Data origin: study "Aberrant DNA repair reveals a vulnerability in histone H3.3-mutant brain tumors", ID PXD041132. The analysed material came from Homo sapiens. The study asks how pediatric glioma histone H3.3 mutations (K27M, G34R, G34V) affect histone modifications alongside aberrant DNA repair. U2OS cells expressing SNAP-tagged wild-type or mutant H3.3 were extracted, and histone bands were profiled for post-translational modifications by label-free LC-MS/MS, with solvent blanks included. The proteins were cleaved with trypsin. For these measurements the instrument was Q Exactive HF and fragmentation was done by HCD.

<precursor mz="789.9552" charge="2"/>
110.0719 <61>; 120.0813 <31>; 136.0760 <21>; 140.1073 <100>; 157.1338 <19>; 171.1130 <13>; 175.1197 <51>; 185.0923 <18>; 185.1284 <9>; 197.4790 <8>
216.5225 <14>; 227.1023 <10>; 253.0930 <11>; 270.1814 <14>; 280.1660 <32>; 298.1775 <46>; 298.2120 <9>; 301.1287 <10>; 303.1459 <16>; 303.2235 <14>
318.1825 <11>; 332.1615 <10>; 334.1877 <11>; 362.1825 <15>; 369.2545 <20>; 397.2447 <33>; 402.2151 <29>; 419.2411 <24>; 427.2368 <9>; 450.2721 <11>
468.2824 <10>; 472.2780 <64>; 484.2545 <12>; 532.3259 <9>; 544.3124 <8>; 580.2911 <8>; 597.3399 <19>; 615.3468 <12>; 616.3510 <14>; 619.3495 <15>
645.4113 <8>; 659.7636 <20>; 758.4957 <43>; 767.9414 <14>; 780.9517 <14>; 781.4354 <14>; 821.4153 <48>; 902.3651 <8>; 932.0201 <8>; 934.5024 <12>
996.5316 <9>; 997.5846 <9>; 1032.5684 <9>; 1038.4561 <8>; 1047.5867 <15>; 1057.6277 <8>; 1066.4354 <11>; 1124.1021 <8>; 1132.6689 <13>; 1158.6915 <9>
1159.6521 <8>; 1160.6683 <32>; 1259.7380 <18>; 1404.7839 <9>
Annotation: 175.12 y1; 419.24 y3; 532.33 y4; 645.41 y5; 758.50 y6; 1158.69 y9; 1259.74 y10; 821.42 b6; 934.50 b7; 1047.59 b8; 1160.67 b9; 1404.78 b11; 402.22 y3-NH3; 303.15 b2-NH3; 1132.67 a9; 780.95 p-H2O++; 781.44 p-NH3++; 120.08 imm(F); 136.08 imm(Y)
Candidates:
1) YRTTK[+56.0262]DIILPFR	90%
Theoretical neutral mass: 1577.8930 Da
Error: +1.8 ppm
Share of listed intensity explained: 35%
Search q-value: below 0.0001
Protein match: AP-2 complex subunit mu (AP2M1, Q96CW1)
Species: Homo sapiens
Residues the ladder does not order: Y1-R2, T4-D6, P10-F11